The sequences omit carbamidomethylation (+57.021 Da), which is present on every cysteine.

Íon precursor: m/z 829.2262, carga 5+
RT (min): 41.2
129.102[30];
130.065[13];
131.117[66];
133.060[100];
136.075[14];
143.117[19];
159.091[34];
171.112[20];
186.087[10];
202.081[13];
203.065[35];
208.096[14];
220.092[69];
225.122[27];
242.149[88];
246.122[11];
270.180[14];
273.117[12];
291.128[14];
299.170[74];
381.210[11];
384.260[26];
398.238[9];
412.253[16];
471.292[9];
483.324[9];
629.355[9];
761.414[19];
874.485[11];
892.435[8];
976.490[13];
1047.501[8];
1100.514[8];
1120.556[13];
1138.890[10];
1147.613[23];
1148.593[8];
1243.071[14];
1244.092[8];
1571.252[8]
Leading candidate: LQGIVSWGSGCAQKNKPGVYTKVCNYVSWIKQTIASN, probability 0.90
Modifications: only the fixed ones
Chemical formula: C184H289N51O54S2
Theoretical neutral mass: 4141.0877 Da
Error: +1.7 ppm
Cleavages seen: 8 of 36
Taxon: Bos taurus
Neutral mass: 4141.095 Da
Residues the ladder does not order: L1-Q2, V5-V27, S28-I30, K31-I34
Labelled peaks:
- 133.060: y1
- 220.092: y2
- 291.128: y3
- 761.414: y7
- 381.210: y7++
- 1147.613: y10
- 242.149: b2
- 299.170: b3
- 412.253: b4
- 202.081: y2-H2O
- 203.065: y2-NH3
- 273.117: y3-H2O
- 225.122: b2-NH3
- 384.260: a4
- 143.117: internal GI-CO
- 171.112: internal GI
- 186.087: internal QG
- 270.180: internal GIV
- 398.238: internal QGIV
- 471.292: internal IKQT
- 136.075: Imm-Y
- 159.091: Imm-W

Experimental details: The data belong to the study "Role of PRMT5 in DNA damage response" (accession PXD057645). The biological material was derived from Homo sapiens. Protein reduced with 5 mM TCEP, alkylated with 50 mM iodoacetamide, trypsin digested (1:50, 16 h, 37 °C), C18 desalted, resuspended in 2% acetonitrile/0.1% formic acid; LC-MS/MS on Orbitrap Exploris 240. Recorded for this sample: treatment: untreated. Digestion: trypsin. Fragmentation: HCD; instrument: Orbitrap Exploris 240.